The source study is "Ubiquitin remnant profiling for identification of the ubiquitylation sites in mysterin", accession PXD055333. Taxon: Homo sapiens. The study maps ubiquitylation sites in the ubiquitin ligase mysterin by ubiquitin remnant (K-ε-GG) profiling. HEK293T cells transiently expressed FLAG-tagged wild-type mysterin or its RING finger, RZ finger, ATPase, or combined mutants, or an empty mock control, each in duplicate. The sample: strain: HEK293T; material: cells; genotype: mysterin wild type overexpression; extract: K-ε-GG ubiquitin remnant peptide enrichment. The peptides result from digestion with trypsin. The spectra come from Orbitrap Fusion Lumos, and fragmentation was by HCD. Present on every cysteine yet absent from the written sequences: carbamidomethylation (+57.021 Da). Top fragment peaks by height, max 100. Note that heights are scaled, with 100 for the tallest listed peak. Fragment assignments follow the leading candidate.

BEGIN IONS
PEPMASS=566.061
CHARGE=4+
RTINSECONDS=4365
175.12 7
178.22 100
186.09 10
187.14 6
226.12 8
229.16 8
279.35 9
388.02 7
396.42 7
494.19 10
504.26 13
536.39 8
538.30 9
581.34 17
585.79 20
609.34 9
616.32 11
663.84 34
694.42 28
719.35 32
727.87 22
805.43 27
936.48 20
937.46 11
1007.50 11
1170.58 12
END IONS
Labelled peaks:
663.84 → y12²⁺
719.35 → y13-NH3²⁺
694.42 → b5
805.43 → y7
727.87 → y13²⁺
936.48 → y8
585.79 → y10²⁺
581.34 → b4
504.26 → y9²⁺
1170.58 → y10
1007.50 → y9
186.09 → QG internal
226.12 → PQ internal
Suggested sequence: LK(gg)PQLLQGVYAMGFNRPSK (prob. 90%)
Formula: C102H165N29O27S
Calculated mass: 2260.2150 Da
Explained intensity: 56%
Precursor neutral mass: 2260.215 Da
Stretches of unproven order: L1-Q4, G8-V9, G13-K19